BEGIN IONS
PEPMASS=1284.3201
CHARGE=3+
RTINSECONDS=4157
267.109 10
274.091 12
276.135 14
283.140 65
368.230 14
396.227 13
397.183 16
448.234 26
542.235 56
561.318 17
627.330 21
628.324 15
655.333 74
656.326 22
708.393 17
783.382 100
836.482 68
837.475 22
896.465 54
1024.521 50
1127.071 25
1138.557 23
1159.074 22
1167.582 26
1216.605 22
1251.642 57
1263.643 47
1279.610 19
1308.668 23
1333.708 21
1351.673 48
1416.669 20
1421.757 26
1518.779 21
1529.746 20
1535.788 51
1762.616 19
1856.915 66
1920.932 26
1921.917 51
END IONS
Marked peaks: int EH 267.109; b2 276.135; int NPA 283.140; int INPA 396.227; int NPAN 397.183; y3 448.234; b4 542.235; y4 561.318; y5 708.393; b6 783.382; y6 836.482; b7 896.465; b8 1024.521; b9 1138.557; y9 1167.582; b10 1251.642; b11 1308.668; y11-64 1351.673; b12 1421.757; b13-17 1518.779; b13 1535.788; y16-64 1856.915; y16 1920.932
Candidate: FQEHLQLQNLGINPANIGFSTLTM[Oxidation]ESDKFIC[Carbamidomethyl]IR
Certainty: secure, 99%
Calculated mass: 3849.9182 Da | Precursor mass error: +5.3 ppm | Explained intensity: 66% | Order not shown by the fragments: F1-Q2, E3-H4, L5-Q6, P14-I17, G18-M24, E25-D27, C31-R33

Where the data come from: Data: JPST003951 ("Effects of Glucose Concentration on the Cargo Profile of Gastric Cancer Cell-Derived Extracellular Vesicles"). The sample was sourced from Mus musculus. Experimental condition: strain: GAN-KP gastric cancer cells; material: extracellular vesicles from conditioned medium. Digestion: trypsin. Recorded on Q Exactive.